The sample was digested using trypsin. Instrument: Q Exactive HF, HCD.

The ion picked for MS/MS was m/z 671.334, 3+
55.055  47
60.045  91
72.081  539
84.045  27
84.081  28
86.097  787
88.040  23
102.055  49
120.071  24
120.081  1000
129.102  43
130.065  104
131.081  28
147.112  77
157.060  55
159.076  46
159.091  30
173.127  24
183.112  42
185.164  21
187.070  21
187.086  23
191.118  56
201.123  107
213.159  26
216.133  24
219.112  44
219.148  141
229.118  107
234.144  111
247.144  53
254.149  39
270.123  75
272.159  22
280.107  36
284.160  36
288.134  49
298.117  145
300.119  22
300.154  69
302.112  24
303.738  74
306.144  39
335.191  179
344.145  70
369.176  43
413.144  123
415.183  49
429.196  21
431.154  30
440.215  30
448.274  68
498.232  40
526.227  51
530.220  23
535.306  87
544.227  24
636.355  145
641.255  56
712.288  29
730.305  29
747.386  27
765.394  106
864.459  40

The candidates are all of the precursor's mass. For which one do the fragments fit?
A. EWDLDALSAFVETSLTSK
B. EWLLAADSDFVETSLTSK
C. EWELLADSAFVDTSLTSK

(A)
b and y ions that find a matching peak: 10 for A, 8 for B and 6 for C.

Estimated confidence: 0.99
Peak labels:
147.112  y1
234.144  y2
335.191  y3
448.274  y4
535.306  y5
636.355  y6
765.394  y7
864.459  y8
431.154  b3
730.305  b6
129.102  y1-H2O
216.133  y2-H2O
747.386  y7-H2O
298.117  b2-H2O
413.144  b3-H2O
526.227  b4-H2O
641.255  b5-H2O
712.288  b6-H2O
102.055  a1
288.134  a2
131.081  int SA-CO
159.076  int SA
173.127  int LS-CO
183.112  int LS-H2O
187.070  int DA
191.118  int AF-CO
201.123  int LS
219.112  int AF
219.148  int FV-CO
229.118  int DL
247.144  int FV
254.149  int ALS-H2O
272.159  int ALS
300.154  int LDA
302.112  int WD
306.144  int SAF
344.145  int DLD
415.183  int DLDA
530.220  int WDLD
60.045  Imm-S
72.081  Imm-V
84.045  Imm-E-H2O
84.081  Imm-K-NH3
86.097  Imm-L/I
88.040  Imm-D
120.081  Imm-F
159.091  Imm-W